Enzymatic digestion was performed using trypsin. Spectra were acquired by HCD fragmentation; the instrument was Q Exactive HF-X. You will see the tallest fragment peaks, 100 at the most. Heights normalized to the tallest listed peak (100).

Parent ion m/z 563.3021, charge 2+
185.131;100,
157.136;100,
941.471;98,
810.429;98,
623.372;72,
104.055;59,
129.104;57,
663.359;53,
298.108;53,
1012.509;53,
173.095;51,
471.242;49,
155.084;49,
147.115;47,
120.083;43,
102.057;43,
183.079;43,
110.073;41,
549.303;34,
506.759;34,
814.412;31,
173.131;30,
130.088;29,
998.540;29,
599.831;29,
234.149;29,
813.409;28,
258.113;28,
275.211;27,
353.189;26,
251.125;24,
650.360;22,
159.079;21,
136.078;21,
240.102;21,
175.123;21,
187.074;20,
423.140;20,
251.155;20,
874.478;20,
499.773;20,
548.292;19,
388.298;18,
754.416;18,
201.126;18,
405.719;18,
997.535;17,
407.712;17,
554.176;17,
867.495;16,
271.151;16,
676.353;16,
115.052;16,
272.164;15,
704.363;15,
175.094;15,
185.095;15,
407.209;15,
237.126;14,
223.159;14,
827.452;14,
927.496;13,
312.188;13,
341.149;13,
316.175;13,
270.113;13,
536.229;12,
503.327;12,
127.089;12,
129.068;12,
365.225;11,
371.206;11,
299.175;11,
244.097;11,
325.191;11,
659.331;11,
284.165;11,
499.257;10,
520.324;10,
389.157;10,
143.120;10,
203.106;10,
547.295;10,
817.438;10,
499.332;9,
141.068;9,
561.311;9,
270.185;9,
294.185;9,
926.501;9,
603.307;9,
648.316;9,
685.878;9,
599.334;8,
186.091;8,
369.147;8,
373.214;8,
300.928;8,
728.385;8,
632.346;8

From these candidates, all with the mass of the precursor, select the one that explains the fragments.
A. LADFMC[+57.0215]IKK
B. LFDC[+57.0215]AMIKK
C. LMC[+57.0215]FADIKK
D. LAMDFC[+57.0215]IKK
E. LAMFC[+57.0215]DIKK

Answer: E
Matched ions (b and y): 8 for A, 5 for B, 6 for C, 11 for D and 13 for E.

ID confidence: very strong, 99%
Interpreted peaks: 104.055 M immonium, 120.083 F immonium, 129.104 y1-H2O, 130.088 y1-NH3, 147.115 y1, 157.136 a2, 185.131 b2, 275.211 y2, 316.175 b3, 388.298 y3, 389.157 internal-C[+57.0215]DI, 405.719 y6(2+), 423.140 internal-FC[+57.0215]D, 471.242 y7(2+), 503.327 y4, 506.759 y8(2+), 536.229 internal-FC[+57.0215]DI, 663.359 y5, 810.429 y6, 941.471 y7, 1012.509 y8
Probably mixed in: EADATTVALHQWQSK, 3+, precursor 562.29. Ions: 234.149 y2, 548.292 y4, 676.353 y5, 813.409 y6, 926.501 y7, 997.535 y8